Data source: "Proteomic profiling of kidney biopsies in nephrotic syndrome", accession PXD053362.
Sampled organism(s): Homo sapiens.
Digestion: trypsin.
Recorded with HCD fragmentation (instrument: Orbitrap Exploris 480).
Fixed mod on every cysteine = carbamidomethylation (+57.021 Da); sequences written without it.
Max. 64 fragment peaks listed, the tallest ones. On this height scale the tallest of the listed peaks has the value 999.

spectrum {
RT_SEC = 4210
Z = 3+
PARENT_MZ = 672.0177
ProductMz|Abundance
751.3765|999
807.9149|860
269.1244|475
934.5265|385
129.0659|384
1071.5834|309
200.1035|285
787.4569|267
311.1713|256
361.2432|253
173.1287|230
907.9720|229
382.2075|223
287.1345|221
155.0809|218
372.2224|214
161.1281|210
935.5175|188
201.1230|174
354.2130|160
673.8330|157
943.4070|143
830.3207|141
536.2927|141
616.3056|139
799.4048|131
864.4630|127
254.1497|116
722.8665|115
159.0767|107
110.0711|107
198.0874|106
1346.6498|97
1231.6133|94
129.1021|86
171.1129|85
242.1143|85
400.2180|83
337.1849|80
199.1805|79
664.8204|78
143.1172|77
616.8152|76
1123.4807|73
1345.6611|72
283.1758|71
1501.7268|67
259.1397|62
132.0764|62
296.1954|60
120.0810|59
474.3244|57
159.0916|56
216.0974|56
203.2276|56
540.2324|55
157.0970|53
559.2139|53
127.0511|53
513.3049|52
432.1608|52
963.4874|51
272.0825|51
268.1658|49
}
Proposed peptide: unknown